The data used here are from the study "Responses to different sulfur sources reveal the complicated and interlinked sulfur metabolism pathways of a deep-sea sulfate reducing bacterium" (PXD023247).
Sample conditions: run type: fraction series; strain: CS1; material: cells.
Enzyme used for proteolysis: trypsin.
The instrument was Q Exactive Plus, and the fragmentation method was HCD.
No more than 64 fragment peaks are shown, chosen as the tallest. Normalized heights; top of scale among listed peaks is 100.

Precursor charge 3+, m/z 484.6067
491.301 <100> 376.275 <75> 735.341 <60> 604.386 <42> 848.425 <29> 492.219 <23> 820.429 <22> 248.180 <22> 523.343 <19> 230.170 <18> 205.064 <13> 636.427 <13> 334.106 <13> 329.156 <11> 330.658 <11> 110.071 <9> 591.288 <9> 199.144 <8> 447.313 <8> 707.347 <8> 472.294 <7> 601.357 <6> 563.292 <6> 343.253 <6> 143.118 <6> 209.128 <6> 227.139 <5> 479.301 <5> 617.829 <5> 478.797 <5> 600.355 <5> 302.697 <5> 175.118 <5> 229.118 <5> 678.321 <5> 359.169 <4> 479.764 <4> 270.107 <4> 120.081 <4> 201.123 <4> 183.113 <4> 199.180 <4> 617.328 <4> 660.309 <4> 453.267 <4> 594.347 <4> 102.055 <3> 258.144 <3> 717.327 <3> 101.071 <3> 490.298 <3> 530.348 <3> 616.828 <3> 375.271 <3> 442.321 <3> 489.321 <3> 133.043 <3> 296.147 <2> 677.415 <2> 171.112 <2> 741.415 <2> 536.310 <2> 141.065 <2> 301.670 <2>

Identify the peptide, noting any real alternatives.
RGDYVSGLLDK(+229.16), probability 0.99

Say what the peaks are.
143.12 -> int GL-CO, 171.11 -> int GL, 201.12 -> int LD-CO, 229.12 -> int LD, 230.17 -> cleaved tag, 258.14 -> int SGL, 296.15 -> b5^2, 302.70 -> y3^2, 329.16 -> b3, 330.66 -> b6-H2O^2, 359.17 -> b7-H2O^2, 376.28 -> y1, 491.30 -> y2, 492.22 -> b4, 563.29 -> a5, 591.29 -> b5, 604.39 -> y3, 660.31 -> b6-H2O, 678.32 -> b6, 707.35 -> a7, 717.33 -> b7-H2O, 735.34 -> b7, 820.43 -> a8, 848.43 -> b8

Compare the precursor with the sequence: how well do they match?
The calculated value is m/z 484.6067, and the resulting error is 0.0 ppm.

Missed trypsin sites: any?
n = 1; after R1.

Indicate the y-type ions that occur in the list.
y1, y2 and y3.